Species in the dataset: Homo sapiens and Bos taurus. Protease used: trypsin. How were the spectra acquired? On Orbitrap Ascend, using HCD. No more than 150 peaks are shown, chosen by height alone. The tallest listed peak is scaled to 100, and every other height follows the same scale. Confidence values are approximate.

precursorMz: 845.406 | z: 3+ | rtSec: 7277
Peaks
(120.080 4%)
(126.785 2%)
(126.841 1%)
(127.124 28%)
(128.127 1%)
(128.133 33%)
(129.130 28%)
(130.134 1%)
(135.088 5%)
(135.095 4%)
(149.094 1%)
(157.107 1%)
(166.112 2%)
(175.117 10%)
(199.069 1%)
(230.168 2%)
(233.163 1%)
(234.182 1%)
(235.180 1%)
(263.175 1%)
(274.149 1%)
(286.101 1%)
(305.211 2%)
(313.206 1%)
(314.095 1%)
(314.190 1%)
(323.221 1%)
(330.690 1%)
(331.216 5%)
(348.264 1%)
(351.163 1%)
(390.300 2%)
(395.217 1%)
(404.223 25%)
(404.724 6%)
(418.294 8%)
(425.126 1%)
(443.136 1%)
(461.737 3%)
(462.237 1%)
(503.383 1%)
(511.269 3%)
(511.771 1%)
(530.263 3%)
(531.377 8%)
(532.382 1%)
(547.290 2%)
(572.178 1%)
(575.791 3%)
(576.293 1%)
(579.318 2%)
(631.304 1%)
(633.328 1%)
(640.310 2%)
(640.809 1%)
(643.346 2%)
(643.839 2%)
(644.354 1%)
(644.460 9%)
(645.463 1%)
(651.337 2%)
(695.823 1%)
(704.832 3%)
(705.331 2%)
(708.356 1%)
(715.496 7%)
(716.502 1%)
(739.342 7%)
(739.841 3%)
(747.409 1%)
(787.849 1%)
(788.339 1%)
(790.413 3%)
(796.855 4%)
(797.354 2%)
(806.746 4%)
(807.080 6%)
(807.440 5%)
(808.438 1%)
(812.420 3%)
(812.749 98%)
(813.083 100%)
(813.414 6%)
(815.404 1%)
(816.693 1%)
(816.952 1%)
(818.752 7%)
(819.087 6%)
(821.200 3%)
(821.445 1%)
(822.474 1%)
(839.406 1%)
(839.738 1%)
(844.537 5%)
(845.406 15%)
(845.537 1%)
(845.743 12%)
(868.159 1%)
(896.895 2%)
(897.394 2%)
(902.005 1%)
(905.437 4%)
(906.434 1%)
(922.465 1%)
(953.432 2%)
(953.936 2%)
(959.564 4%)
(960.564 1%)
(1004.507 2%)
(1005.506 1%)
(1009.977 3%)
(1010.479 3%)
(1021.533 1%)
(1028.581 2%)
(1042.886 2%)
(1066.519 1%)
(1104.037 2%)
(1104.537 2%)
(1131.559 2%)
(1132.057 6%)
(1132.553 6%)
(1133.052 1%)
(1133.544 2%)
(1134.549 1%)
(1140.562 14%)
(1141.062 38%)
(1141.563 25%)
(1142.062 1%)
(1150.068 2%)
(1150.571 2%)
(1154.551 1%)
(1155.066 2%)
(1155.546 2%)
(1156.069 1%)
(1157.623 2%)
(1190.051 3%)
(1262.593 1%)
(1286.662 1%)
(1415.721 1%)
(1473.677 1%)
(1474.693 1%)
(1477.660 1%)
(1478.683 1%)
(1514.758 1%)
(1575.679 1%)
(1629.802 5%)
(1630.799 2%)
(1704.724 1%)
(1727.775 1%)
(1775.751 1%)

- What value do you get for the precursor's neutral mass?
  Using (m/z − 1.00728) × 3, the mass is 2533.196 Da.

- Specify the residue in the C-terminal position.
  Arginine (R)

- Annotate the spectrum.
  175.117 y1 +R; 331.216 y2 +R; 166.112 y2++; 547.290 y4 +SE; 274.149 y4++; 330.690 y5++ +L; 807.440 y6 +F; 404.223 y6++; 922.465 y7 +D; 461.737 y7++; 1021.533 y8 +V; 511.269 y8++; 575.791 y9++ +E; 640.310 y10++ +E; 704.832 y11++ +E; 418.294 b1 +(tmtpro)-L; 531.377 b2 +L; 644.460 b3 +L; 715.496 b4 +A; 959.564 b6 +ED; 1727.775 b12; 157.107 y1-H2O; 313.206 y2-H2O; 314.190 y2-NH3; 530.263 y4-NH3; 643.346 y5-NH3; 790.413 y6-NH3; 395.217 y6-H2O++; 905.437 y7-NH3; 1004.507 y8-NH3; 1262.593 y10-NH3; 631.304 y10-H2O++; 695.823 y11-H2O++; 739.342 y12-H3PO4++; 796.855 y13-H3PO4++; 896.895 y15-H3PO4++; 953.432 y16-H3PO4++; 1009.977 y17-H3PO4++; 1028.581 b7-H3PO4; 1157.623 b8-H3PO4; 1286.662 b9-H3PO4; 1629.802 b12-H3PO4; 1131.559 b17-H3PO4++; 390.300 a1; 503.383 a2; 812.749 prec-H3PO4+++; 839.406 prec-H2O+++; 845.406 prec+++; 120.080 immonium F; 305.211 tag ion; 127.124 reporter; 128.127 reporter; 128.133 reporter; 129.130 reporter; 130.134 reporter; 404.724 y6++ isotope; 462.237 y7++ isotope; 511.771 y8++ isotope; 532.382 b2 isotope; 576.293 y9++ isotope; 640.809 y10++ isotope; 644.354 y5-NH3 isotope; 645.463 b3 isotope; 705.331 y11++ isotope; 716.502 b4 isotope; 739.841 y12-H3PO4++ isotope; 797.354 y13-H3PO4++ isotope; 808.438 y6 isotope; 813.083 prec-H3PO4+++ isotope; 813.414 prec-H3PO4+++ 2nd isotope; 839.738 prec-H2O+++ isotope; 845.743 prec+++ isotope; 897.394 y15-H3PO4++ isotope; 906.434 y7-NH3 isotope; 953.936 y16-H3PO4++ isotope; 960.564 b6 isotope; 1005.506 y8-NH3 isotope; 1010.479 y17-H3PO4++ isotope; 1630.799 b12-H3PO4 isotope

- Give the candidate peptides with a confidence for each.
  (tmtpro)-LLLAEDS(ph)EEEVDFLSERR
Confidence: 99%

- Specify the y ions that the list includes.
  y1, y2, y4, y5, y6, y7, y8, y9, y10 and y11.